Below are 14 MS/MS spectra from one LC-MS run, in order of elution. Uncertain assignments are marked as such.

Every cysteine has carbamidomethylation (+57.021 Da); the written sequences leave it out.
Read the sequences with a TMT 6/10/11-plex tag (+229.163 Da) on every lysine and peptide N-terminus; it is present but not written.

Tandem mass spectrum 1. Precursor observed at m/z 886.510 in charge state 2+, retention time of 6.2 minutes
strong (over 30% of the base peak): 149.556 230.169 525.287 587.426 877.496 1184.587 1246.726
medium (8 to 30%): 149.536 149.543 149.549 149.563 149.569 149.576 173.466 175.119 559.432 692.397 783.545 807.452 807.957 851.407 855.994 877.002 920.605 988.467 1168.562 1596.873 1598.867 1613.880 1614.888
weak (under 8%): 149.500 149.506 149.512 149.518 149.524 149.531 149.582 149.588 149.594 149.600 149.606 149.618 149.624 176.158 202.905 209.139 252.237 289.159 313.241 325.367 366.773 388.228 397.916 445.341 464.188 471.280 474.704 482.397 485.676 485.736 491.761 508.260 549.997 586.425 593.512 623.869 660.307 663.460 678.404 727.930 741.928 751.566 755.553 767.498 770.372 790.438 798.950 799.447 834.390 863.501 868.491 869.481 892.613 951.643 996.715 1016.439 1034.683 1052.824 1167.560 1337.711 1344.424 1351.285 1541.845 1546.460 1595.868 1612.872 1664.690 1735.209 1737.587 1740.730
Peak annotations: 175.119 y1 | 230.169 whole tag | 289.159 y2 | 388.228 y3 | 464.188 internal-HPND | 485.736 y8-H2O²⁺ | 508.260 y4-NH3 | 525.287 y4 | 559.432 a1 | 587.426 b1 | 623.869 b7²⁺ | 660.307 internal-PVHPND | 692.397 b8²⁺ | 741.928 b9²⁺ | 755.553 a3 | 783.545 b3 | 790.438 b10-NH3²⁺ | 798.950 b10²⁺ | 799.447 b10²⁺ isotope | 834.390 y7-NH3 | 851.407 y7 | 877.002 p-H2O²⁺ | 877.496 p-NH3²⁺ | 892.613 a4 | 920.605 b4 | 988.467 y8 | 1167.560 y10-NH3 | 1168.562 y10-NH3 isotope | 1184.587 y10 | 1246.726 b7
Proposed sequence: KPVHPNDHVNR picked at isotope +1
Match confidence: 0.99
Lower-ranked matches: n/a
Chemical formula: C72[13C]8H129N23[15N]2O20 | Calculated monoisotopic mass: 1770.0055 Da | Taxon: Chaetomium thermophilum

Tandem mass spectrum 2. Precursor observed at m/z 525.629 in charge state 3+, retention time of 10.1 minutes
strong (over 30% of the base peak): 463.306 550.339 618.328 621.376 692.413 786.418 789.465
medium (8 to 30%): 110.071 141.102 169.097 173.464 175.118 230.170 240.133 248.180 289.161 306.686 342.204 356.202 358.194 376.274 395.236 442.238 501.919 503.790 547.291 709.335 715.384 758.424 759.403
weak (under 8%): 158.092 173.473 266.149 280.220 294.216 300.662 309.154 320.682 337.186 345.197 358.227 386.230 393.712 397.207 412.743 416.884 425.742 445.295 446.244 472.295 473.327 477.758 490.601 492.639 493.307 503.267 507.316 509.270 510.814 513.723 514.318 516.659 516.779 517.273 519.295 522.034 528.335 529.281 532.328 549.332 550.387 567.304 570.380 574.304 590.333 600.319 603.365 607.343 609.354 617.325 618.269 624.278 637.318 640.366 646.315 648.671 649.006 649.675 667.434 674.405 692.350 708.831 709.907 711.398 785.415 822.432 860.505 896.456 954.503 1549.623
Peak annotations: 141.102 internal-AP-CO | 169.097 internal-AP | 230.170 whole tag | 240.133 internal-APA | 266.149 internal-PAP | 337.186 internal-APAP | 345.197 b1 | 376.274 y1 | 386.230 y6-H2O²⁺ | 395.236 y6²⁺ | 445.295 y2-H2O | 446.244 b2 | 463.306 y2 | 519.295 a3 | 529.281 b3-H2O | 532.328 y3-H2O | 547.291 b3 | 550.339 y3 | 590.333 a4 | 600.319 b4-H2O | 603.365 y4-H2O | 618.328 b4 | 621.376 y4 | 674.405 y5-H2O | 692.413 y5 | 715.384 b5 | 758.424 a6 | 786.418 b6 | 789.465 y6 | 860.505 y7 | 954.503 b8
Proposed sequence: DTTAPAPAASSK
Match confidence: 0.99
Lower-ranked matches: n/a
Chemical formula: C62[13C]8H117N15[15N]2O23 | Calculated monoisotopic mass: 1573.8717 Da | Taxon: Chaetomium thermophilum

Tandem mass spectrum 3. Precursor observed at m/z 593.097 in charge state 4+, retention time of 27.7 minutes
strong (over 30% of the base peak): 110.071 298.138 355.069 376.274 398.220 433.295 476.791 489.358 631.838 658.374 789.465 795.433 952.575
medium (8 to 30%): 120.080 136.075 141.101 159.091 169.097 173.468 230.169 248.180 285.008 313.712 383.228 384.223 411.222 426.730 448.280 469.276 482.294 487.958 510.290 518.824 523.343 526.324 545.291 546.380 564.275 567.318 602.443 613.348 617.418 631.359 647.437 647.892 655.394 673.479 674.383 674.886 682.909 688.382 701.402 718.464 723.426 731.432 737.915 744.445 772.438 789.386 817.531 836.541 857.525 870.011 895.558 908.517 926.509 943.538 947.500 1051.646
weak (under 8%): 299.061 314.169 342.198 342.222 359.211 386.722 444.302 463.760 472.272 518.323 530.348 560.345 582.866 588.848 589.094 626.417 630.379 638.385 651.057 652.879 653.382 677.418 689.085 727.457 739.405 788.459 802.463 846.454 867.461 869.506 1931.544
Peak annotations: nothing assigned
Proposed sequence: unidentified

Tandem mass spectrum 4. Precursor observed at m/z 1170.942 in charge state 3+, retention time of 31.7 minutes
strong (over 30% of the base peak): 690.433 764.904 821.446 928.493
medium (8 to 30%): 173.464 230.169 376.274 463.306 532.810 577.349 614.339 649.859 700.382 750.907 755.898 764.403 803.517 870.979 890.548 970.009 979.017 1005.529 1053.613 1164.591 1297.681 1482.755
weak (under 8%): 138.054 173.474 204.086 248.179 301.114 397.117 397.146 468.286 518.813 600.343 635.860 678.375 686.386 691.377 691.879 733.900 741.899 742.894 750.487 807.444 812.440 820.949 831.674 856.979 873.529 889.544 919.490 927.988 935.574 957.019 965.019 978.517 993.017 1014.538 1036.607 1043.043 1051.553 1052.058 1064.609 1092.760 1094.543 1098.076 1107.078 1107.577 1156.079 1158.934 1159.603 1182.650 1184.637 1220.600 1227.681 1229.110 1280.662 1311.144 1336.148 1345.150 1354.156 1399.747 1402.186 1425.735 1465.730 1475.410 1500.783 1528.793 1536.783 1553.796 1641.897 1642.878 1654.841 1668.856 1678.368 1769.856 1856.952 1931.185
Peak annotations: 230.169 whole tag | 301.114 internal-GQD | 376.274 y1 | 463.306 y2 | 468.286 b4²⁺ | 532.810 b5²⁺ | 577.349 y3 | 614.339 b6²⁺ | 649.859 b7²⁺ | 690.433 y4 | 691.377 b8-H2O²⁺ | 691.879 b8-H2O²⁺ isotope | 700.382 b8²⁺ | 750.487 b2 | 755.898 b9-H2O²⁺ | 764.904 b9²⁺ | 803.517 y5 | 812.440 b10-H2O²⁺ | 821.446 b10²⁺ | 870.979 b11²⁺ | 873.529 y6-NH3 | 890.548 y6 | 919.490 b12-H2O²⁺ | 928.493 b12²⁺ | 935.574 b4 | 970.009 b13-H2O²⁺ | 979.017 b13²⁺ | 1005.529 b14-H2O²⁺ | 1014.538 b14²⁺ | 1043.043 b15²⁺ | 1053.613 y7 | 1064.609 b5 | 1098.076 b16-H2O²⁺ | 1107.078 b16²⁺ | 1107.577 b16²⁺ isotope | 1156.079 b17-NH3²⁺ | 1164.591 b17²⁺ | 1182.650 y8 | 1220.600 b18-NH3²⁺ | 1227.681 b6 | 1229.110 b18²⁺ | 1280.662 y9-NH3 | 1297.681 y9 | 1345.150 b20-H2O²⁺ | 1354.156 b20²⁺ | 1399.747 b8 | 1402.186 b21-NH3²⁺ | 1425.735 y10 | 1465.730 y11-NH3 | 1482.755 y11 | 1528.793 b9 | 1536.783 y12-NH3 | 1553.796 y12 | 1641.897 b10 | 1654.841 y13 | 1769.856 y14
Proposed sequence: YKGQEYATEIVDTAGQDEYSILNSK picked at isotope +1
Match confidence: 0.98
Lower-ranked matches: n/a
Chemical formula: C147[13C]12H248N33[15N]3O52 | Calculated monoisotopic mass: 3508.8182 Da | Taxon: Chaetomium thermophilum

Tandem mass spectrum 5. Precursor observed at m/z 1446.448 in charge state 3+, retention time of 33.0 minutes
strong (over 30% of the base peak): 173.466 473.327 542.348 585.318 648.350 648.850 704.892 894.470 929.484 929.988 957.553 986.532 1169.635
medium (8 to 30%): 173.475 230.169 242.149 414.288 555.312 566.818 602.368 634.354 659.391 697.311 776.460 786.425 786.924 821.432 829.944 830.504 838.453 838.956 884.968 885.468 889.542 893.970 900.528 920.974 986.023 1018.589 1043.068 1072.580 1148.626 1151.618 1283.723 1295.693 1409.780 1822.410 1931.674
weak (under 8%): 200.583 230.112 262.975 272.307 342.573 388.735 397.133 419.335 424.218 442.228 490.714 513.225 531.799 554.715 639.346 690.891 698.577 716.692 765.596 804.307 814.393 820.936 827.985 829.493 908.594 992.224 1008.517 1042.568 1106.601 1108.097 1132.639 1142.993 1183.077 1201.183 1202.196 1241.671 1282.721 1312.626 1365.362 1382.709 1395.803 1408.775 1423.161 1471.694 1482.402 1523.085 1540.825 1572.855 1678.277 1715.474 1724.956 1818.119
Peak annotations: 230.112 internal-QT | 230.169 whole tag | 242.149 internal-LQ | 388.735 b5²⁺ | 414.288 b2 | 442.228 internal-PSGSL | 473.327 y2 | 542.348 b3 | 555.312 internal-PSGSLL | 566.818 b8²⁺ | 585.318 y10²⁺ | 602.368 y3 | 639.346 b9-H2O²⁺ | 648.350 b9²⁺ | 648.850 b9²⁺ isotope | 659.391 y4 | 704.892 b10²⁺ | 776.460 b5 | 786.425 b11²⁺ | 786.924 b11²⁺ isotope | 820.936 b12-H2O²⁺ | 821.432 b12-NH3²⁺ | 829.493 y6 | 829.944 b12²⁺ | 830.504 y6 isotope | 884.968 b13-H2O²⁺ | 885.468 b13-H2O²⁺ isotope | 889.542 b6 | 893.970 b13²⁺ | 894.470 b13²⁺ isotope | 900.528 y7 | 920.974 b14-NH3²⁺ | 929.484 b14²⁺ | 929.988 b14²⁺ isotope | 957.553 y8 | 986.023 b15²⁺ | 986.532 b15²⁺ isotope | 1018.589 b7 | 1042.568 b16²⁺ | 1043.068 b16²⁺ isotope | 1072.580 y9 | 1106.601 b17²⁺ | 1132.639 b8 | 1151.618 y10-H2O | 1169.635 y10 | 1241.671 b20-NH3²⁺ | 1282.721 y11 | 1283.723 y11 isotope | 1295.693 b9 | 1395.803 y12 | 1408.775 b10 | 1409.780 b10 isotope
Proposed sequence: ALQPHIENYIYSQAILQTVSNPSGSLLPN[+0.9840]GAGLGEPK picked at isotope +1
Match confidence: 0.90
Lower-ranked matches: n/a
Chemical formula: C189[13C]8H313N47[15N]2O60 | Calculated monoisotopic mass: 4335.3156 Da | Taxon: Chaetomium thermophilum

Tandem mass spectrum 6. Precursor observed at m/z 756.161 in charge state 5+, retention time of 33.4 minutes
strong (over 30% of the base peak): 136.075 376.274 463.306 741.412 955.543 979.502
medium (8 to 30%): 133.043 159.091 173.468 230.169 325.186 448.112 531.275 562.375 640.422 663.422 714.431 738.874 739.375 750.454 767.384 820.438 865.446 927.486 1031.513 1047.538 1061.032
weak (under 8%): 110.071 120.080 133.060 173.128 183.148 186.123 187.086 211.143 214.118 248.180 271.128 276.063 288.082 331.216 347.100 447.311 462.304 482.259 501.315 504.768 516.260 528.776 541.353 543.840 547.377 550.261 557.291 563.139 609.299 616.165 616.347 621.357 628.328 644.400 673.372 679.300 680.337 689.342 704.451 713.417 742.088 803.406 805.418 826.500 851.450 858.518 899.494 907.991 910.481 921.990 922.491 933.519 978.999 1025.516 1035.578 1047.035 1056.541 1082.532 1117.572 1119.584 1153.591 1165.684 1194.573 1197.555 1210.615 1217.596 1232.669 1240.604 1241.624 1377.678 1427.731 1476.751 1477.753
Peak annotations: 110.071 Imm-H | 133.043 Imm-C(cam) | 136.075 Imm-Y | 159.091 Imm-W | 183.148 internal-PI-CO | 211.143 internal-PI | 230.169 whole tag | 276.063 internal-DC | 288.082 internal-N[+0.9840]GD | 347.100 internal-ADC | 376.274 y1 | 448.112 internal-DCN[+0.9840]G | 463.306 y2 | 531.275 b2 | 550.261 internal-PESHV | 562.375 y3 | 628.328 b3 | 663.422 y4 | 679.300 y10²⁺ | 680.337 b9-H2O²⁺ | 689.342 b9²⁺ | 713.417 a4 | 738.874 b10²⁺ | 739.375 b10²⁺ isotope | 741.412 b4 | 750.454 y5 | 767.384 b11²⁺ | 865.446 b13²⁺ | 899.494 a5 | 910.481 y6 | 921.990 b14²⁺ | 922.491 b14²⁺ isotope | 927.486 b5 | 979.502 b15²⁺ | 1025.516 y7 | 1061.032 b16²⁺ | 1082.532 y8 | 1117.572 b17²⁺ | 1153.591 b7 | 1197.555 y9 | 1210.615 b19²⁺ | 1240.604 b8 | 1377.678 b9 | 1476.751 b10 | 1477.753 b10 isotope
Proposed sequence: WDPIWPESHVGPVIDYLADCN[+0.9840]GDCSTVSK
Match confidence: 0.90
Lower-ranked matches: n/a
Chemical formula: C162[13C]8H252N38[15N]2O53S2 | Calculated monoisotopic mass: 3775.7904 Da | Taxon: Chaetomium thermophilum

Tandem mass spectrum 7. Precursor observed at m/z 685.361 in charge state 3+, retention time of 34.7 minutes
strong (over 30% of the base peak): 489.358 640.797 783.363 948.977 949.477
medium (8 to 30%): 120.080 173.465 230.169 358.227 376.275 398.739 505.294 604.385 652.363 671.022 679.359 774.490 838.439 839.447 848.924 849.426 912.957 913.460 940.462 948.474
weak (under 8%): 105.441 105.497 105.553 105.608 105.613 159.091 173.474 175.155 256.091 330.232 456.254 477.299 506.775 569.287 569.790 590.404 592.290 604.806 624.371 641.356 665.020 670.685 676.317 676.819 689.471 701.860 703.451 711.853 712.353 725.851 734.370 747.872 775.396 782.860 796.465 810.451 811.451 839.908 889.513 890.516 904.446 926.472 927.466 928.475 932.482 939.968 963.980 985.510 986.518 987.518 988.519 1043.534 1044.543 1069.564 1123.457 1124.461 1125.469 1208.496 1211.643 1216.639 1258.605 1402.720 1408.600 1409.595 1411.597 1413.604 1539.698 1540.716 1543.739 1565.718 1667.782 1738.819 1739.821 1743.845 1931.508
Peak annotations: nothing assigned
Proposed sequence: no confident match

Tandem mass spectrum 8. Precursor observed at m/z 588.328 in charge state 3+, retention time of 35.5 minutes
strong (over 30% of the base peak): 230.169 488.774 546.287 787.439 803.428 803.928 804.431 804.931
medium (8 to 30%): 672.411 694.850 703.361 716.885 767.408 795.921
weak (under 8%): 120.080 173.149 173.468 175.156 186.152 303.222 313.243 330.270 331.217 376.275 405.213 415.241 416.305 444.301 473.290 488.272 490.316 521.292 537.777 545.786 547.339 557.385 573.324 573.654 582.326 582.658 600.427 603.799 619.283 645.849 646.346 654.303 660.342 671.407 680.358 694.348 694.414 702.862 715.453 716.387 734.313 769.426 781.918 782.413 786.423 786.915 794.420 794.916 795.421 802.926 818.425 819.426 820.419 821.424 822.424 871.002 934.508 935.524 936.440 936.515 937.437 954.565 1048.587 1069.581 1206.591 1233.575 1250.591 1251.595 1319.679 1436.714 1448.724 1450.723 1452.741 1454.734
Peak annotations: nothing assigned
Proposed sequence: not identified

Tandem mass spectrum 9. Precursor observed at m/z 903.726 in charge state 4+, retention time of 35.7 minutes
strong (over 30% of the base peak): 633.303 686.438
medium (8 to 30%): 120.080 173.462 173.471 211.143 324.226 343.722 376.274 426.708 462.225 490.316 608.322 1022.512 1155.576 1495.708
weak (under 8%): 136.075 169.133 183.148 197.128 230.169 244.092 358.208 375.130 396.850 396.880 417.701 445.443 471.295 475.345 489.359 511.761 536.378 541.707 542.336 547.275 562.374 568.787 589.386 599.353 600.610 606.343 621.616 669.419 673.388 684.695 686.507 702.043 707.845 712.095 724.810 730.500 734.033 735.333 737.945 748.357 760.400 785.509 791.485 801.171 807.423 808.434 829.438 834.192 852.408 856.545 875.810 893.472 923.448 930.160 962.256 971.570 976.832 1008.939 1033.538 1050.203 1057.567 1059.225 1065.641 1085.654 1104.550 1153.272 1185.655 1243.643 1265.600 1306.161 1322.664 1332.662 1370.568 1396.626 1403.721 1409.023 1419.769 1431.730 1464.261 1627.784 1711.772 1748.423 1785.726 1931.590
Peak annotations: 120.080 Imm-F | 136.075 Imm-Y | 169.133 internal-VP-CO | 183.148 internal-PL-CO | 197.128 internal-VP | 211.143 internal-PL | 230.169 whole tag | 244.092 internal-NE | 324.226 internal-PLI | 343.722 y4²⁺ | 375.130 internal-NEM | 376.274 y1 | 471.295 internal-PLIF | 490.316 y2 | 542.336 internal-PLIFA | 589.386 y3 | 599.353 internal-PLIFAG | 608.322 b3 | 669.419 y4-NH3 | 686.438 y4 | 785.509 y5 | 852.408 b5 | 856.545 y6 | 923.448 b6 | 971.570 y7 | 1022.512 b7 | 1265.600 b9 | 1396.626 b10 | 1419.769 y11 | 1495.708 b11
Proposed sequence: QYSPM[+15.9949]AVNEMVPLIFAGVN[+0.9840]GYLDAVPVNK
Match confidence: 0.90
Lower-ranked matches: n/a
Chemical formula: C159[13C]8H261N35[15N]2O47S2 | Calculated monoisotopic mass: 3610.8821 Da | Taxon: Chaetomium thermophilum

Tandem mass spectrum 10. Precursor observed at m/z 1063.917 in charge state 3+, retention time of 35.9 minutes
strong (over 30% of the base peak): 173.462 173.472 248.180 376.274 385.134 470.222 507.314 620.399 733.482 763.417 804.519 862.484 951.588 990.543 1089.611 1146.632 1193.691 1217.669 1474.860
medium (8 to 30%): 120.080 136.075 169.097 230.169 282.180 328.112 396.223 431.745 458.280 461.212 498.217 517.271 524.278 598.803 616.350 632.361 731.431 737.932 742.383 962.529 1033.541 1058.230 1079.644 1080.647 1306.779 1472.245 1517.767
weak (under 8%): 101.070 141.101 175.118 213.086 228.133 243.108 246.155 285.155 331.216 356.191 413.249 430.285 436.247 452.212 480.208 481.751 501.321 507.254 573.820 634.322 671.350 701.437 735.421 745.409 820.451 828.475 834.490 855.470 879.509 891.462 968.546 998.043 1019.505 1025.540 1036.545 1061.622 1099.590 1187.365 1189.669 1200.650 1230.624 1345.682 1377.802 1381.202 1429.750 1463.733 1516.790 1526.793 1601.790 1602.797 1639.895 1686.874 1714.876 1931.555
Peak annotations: 101.070 Imm-Q | 120.080 Imm-F | 141.101 internal-AP-CO | 169.097 internal-AP | 213.086 internal-PD | 228.133 internal-VQ | 230.169 whole tag | 243.108 internal-NQ | 282.180 internal-LPA | 285.155 internal-QVG | 328.112 internal-PDD | 356.191 internal-INQ | 376.274 y1 | 385.134 internal-PDDG | 396.223 internal-PAIN | 430.285 a2 | 458.280 b2 | 461.212 internal-NQFA | 498.217 internal-PDDGL | 507.314 y2 | 524.278 internal-PAINQ | 616.350 b4 | 620.399 y3 | 671.350 internal-PAINQF | 733.482 y4 | 735.421 a5 | 737.932 y11²⁺ | 745.409 b5-H2O | 763.417 b5 | 804.519 y5 | 834.490 a6 | 862.484 b6 | 951.588 y6 | 990.543 b7 | 1061.622 a8 | 1079.644 y7 | 1080.647 y7 isotope | 1089.611 b8 | 1146.632 b9 | 1189.669 a10 | 1193.691 y8 | 1200.650 b10-NH3 | 1217.669 b10 | 1306.779 y9 | 1377.802 y10 | 1429.750 b12 | 1474.860 y11 | 1601.790 b14 | 1602.797 b14 isotope | 1686.874 a15 | 1714.876 b15
Proposed sequence: LDGTFVQVGAPDDGLPAINQFALIMK picked at isotope +1
Match confidence: 0.99
Lower-ranked matches: n/a
Chemical formula: C140[13C]8H236N32[15N]2O41S | Calculated monoisotopic mass: 3187.7357 Da | Taxon: Chaetomium thermophilum

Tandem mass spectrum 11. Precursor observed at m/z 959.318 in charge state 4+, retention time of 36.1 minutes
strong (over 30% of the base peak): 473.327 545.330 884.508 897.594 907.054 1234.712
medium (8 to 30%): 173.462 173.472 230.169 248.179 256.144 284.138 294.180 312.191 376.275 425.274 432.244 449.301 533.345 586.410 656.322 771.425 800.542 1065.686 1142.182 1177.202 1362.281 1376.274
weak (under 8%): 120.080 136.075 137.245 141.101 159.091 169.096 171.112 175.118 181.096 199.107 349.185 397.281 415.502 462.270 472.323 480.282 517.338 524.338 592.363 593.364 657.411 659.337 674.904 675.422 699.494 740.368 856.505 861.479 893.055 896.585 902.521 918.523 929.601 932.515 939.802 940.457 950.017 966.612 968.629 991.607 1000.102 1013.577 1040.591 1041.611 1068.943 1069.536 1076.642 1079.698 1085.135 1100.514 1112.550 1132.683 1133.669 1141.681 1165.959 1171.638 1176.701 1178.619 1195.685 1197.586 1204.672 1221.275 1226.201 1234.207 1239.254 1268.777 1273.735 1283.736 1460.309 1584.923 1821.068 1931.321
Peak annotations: 120.080 Imm-F | 141.101 internal-PA-CO | 159.091 Imm-W | 169.096 internal-PA | 171.112 internal-PT-CO | 181.096 internal-PT-H2O | 199.107 internal-PT | 230.169 whole tag | 294.180 internal-IPT-H2O | 312.191 internal-IPT | 376.275 y1 | 425.274 internal-IPTL | 432.244 b2 | 449.301 y6²⁺ | 473.327 y2 | 480.282 internal-PAPTI | 517.338 a3 | 524.338 y8-H2O²⁺ | 533.345 y8²⁺ | 545.330 b3 | 586.410 y3 | 593.364 internal-PAPTII | 699.494 y4 | 771.425 b5 | 800.542 y5 | 884.508 b6 | 897.594 y6 | 907.054 b12²⁺ | 929.601 internal-PTLFLK | 968.629 y7 | 1065.686 y8 | 1085.135 b16²⁺ | 1132.683 b17-H2O²⁺ | 1141.681 b17²⁺ | 1142.182 b17²⁺ isotope | 1177.202 b18²⁺ | 1195.685 b9 | 1226.201 b19-NH3²⁺ | 1234.712 b19²⁺
Proposed sequence: MAIPEIPTLFLKPATSLADPW[+15.9949]PAPTIIPK picked at isotope +2
Match confidence: 0.90
Lower-ranked matches: n/a
Chemical formula: C174[13C]12H298N35[15N]3O45S | Calculated monoisotopic mass: 3831.2233 Da | Taxon: Chaetomium thermophilum

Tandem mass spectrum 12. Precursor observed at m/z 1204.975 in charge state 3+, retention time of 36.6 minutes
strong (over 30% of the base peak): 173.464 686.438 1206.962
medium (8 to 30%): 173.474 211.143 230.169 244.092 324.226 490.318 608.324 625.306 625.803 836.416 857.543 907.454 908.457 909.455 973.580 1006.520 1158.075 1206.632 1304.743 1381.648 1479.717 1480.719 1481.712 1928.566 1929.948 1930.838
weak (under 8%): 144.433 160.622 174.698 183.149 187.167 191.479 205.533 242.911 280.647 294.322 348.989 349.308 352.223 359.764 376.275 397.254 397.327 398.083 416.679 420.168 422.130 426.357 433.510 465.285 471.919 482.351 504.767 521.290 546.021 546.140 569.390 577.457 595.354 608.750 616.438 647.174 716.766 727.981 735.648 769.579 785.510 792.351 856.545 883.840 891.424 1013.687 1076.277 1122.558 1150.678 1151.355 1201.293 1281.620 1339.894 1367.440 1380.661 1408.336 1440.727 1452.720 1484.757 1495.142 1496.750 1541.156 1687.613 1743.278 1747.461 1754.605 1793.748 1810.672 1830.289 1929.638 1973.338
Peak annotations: 230.169 whole tag | 376.275 y1 | 490.318 y2 | 521.290 b2 | 608.324 b3 | 686.438 y4 | 785.510 y5 | 836.416 b5 | 856.545 y6 | 857.543 y6 isotope | 907.454 b6 | 908.457 b6 isotope | 909.455 b6 2nd isotope | 1006.520 b7 | 1304.743 y10
Proposed sequence: QYSPMAVNEM[+15.9949]VPLIFAGVNGYLDAVPVNK picked at isotope +2
Match confidence: 0.70
Lower-ranked matches: QYSPMAVNEMVP[+15.9949]LIFAGVNGYLDAVPVNK picked at isotope +2, probability 0.15; QYSPMAVNEM[+15.9949]VPLIFAGVN[+0.9840]GYLDAVPVNK picked at isotope +1, probability 0.05
Taxon: Chaetomium thermophilum

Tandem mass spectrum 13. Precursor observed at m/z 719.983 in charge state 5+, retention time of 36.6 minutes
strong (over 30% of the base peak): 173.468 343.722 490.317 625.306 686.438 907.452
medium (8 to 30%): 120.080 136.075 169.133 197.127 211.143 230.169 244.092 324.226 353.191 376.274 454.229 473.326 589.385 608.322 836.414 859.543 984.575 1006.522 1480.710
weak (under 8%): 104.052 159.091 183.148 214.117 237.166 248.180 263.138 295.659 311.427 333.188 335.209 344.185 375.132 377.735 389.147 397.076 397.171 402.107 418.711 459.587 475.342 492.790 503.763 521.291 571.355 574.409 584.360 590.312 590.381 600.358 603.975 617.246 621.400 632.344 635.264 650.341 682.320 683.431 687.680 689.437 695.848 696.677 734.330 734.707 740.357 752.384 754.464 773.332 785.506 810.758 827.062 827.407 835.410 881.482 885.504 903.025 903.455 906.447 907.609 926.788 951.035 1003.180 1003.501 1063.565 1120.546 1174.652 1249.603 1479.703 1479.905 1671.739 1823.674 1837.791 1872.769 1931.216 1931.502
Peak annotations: 104.052 Imm-M | 120.080 Imm-F | 136.075 Imm-Y | 169.133 internal-VP-CO | 183.148 internal-PL-CO | 197.127 internal-VP | 211.143 internal-PL | 214.117 internal-VN | 230.169 whole tag | 244.092 internal-NE | 324.226 internal-PLI | 335.209 y4-NH3²⁺ | 343.722 y4²⁺ | 375.132 internal-NEM | 376.274 y1 | 490.317 y2 | 521.291 b2 | 589.385 y3 | 590.312 b3-H2O | 608.322 b3 | 686.438 y4 | 785.506 y5 | 836.414 b5 | 907.452 b6 | 1006.522 b7 | 1249.603 b9 | 1479.703 b11 | 1480.710 b11 isotope
Proposed sequence: QYSPMAVNEMVPLIFAGVN[+0.9840]GYLDAVPVNK
Match confidence: 0.85
Lower-ranked matches: anything else, probability 0.15
Chemical formula: C159[13C]8H261N35[15N]2O46S2 | Calculated monoisotopic mass: 3594.8872 Da | Taxon: Chaetomium thermophilum

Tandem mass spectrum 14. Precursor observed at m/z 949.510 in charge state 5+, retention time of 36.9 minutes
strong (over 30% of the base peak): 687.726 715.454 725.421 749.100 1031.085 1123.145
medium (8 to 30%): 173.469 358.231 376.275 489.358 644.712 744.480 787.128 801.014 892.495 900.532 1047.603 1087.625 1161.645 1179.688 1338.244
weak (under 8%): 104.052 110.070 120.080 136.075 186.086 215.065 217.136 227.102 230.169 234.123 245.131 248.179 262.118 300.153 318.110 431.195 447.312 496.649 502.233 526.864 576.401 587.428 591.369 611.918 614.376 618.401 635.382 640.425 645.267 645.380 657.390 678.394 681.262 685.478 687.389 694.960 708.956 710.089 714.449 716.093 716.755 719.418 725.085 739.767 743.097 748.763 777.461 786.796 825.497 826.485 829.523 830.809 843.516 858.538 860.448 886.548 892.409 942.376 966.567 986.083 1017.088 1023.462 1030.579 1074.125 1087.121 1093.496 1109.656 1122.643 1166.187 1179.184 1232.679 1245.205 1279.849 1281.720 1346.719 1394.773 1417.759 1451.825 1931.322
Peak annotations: 104.052 Imm-M | 110.070 Imm-H | 120.080 Imm-F | 136.075 Imm-Y | 186.086 internal-AN | 217.136 internal-LM-CO | 227.102 internal-PE | 230.169 whole tag | 234.123 internal-NF-CO | 245.131 internal-LM | 262.118 internal-NF | 300.153 internal-ADI | 318.110 internal-MAD | 358.231 y4²⁺ | 376.275 y1 | 431.195 internal-LMAD | 447.312 b4-NH3²⁺ | 489.358 y2 | 496.649 b11³⁺ | 526.864 b6²⁺ | 576.401 b7²⁺ | 587.428 b1 | 591.369 b15³⁺ | 611.918 b8²⁺ | 618.401 y3 | 640.425 b9²⁺ | 644.712 b16³⁺ | 687.726 b17³⁺ | 708.956 b10²⁺ | 715.454 y4 | 725.421 b18³⁺ | 744.480 b11²⁺ | 749.100 b19³⁺ | 786.796 b20³⁺ | 787.128 b20³⁺ isotope | 801.014 b12²⁺ | 825.497 y5-H2O | 826.485 y5-NH3 | 829.523 b13²⁺ | 843.516 y5 | 886.548 b15²⁺ | 892.495 b23³⁺ | 900.532 y6 | 966.567 b16²⁺ | 1030.579 y7-NH3 | 1031.085 b17²⁺ | 1047.603 y7 | 1087.625 b18²⁺ | 1123.145 b19²⁺ | 1161.645 y8 | 1179.688 b20²⁺ | 1232.679 y9 | 1245.205 b21²⁺ | 1279.849 b9 | 1338.244 b23²⁺ | 1346.719 y10 | 1394.773 b24²⁺ | 1417.759 y11
Proposed sequence: KPLIAAVAGHALGGGCELALMADILYCTANANFGQPEIK picked at isotope +1
Match confidence: 0.98
Lower-ranked matches: n/a
Chemical formula: C203[13C]12H348N51[15N]3O59S3 | Calculated monoisotopic mass: 4741.5366 Da | Taxon: Chaetomium thermophilum

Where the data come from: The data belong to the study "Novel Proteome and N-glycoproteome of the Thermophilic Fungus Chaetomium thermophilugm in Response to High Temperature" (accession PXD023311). The sample material stems from Thermochaetoides thermophila. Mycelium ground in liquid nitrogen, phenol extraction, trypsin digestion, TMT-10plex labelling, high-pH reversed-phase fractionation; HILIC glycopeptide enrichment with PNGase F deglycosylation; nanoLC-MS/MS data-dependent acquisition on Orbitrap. Experimental condition: strain: CGMCC 3.17990; material: mycelium; medium: CCM medium; time: 3 days growth; temperature: 30, 50 and 55 °C mixed in one TMT set; fraction: 14. Cleavage enzyme: trypsin. Tandem mass spectra were obtained on Q Exactive Plus by means of HCD fragmentation.